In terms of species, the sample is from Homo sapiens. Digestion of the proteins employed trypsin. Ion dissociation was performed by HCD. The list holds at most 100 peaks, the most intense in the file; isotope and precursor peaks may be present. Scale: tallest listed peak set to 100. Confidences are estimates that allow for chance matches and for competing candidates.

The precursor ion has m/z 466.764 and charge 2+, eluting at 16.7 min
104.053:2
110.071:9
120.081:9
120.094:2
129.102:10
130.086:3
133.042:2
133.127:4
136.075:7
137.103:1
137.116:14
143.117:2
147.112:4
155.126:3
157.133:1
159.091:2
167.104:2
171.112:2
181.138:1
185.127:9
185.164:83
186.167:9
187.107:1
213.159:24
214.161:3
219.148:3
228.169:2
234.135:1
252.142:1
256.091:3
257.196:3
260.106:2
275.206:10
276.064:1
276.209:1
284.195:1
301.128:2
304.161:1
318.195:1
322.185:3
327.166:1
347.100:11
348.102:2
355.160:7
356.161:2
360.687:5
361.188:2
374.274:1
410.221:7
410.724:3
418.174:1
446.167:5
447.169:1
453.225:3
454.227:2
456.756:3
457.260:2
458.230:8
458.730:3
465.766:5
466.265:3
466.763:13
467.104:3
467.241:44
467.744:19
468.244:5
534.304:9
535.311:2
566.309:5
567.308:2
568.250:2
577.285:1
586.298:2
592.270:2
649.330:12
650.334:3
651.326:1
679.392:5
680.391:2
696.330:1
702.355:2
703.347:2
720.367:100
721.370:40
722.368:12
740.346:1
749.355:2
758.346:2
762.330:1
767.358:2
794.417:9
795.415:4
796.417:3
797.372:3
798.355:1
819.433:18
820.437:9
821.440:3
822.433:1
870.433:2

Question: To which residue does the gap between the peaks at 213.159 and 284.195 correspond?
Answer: Measured gap 71.036 versus residue mass 71.037: a match to alanine (A).

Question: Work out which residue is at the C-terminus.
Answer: K (lysine).

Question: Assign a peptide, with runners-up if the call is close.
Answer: LVADC[Carbamidomethyl]VKK (high, 99%)

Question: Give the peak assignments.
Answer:
129.102 y1-H2O
130.086 y1-NH3
133.042 imm. C(cam)
143.117 internal VA-CO
147.112 y1
171.112 internal VA
185.164 a2
186.167 a2 isotope
213.159 b2
214.161 b2 isotope
228.169 internal VK
257.196 y2-H2O
260.106 internal C[Carbamidomethyl]V
275.206 y2
276.064 internal DC[Carbamidomethyl]
276.209 y2 isotope
284.195 b3
347.100 internal ADC[Carbamidomethyl]
348.102 internal ADC[Carbamidomethyl] isotope
360.687 y6++
361.188 y6++ isotope
374.274 y3
410.221 y7++
410.724 y7++ isotope
446.167 internal VADC[Carbamidomethyl]
447.169 internal VADC[Carbamidomethyl] isotope
466.763 prec++
534.304 y4
535.311 y4 isotope
649.330 y5
650.334 y5 isotope
702.355 y6-H2O
720.367 y6
721.370 y6 isotope
722.368 y6 2nd isotope
819.433 y7
820.437 y7 isotope
821.440 y7 2nd isotope

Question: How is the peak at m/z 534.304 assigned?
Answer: At m/z 534.304 the ion is y4, which denotes the last 4 residues (CVKK), charge 1+.

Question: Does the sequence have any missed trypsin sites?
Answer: 1 left uncut: after K7.